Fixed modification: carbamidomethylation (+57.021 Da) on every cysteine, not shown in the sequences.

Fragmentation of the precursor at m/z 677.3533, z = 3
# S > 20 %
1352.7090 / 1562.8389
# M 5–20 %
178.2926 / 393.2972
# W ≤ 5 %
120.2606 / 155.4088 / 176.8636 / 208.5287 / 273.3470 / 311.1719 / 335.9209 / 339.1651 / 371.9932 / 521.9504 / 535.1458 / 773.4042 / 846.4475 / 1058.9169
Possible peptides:
1. (-17.03)-QNLEPLFEQYINNLRR - 0.60
What each peak is:
| m/z | ion |
|---|---|
| 311.1719 | a3 |
| 339.1651 | b3 |
| 773.4042 | y12-NH3++ |
| 846.4475 | y13++ |
| 1352.7090 | y10 |
| 1562.8389 | y12 |

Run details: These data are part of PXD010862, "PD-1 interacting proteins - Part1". Sample from Mus musculus. Sample details: material: CD4+ effector T cells; extract: Strep-Tactin affinity purification of PD-1 complexes. Protease used: trypsin. Measurements were performed with Orbitrap Fusion Lumos as the instrument. The software merged each recognised isotope cluster into one peak at charge 1.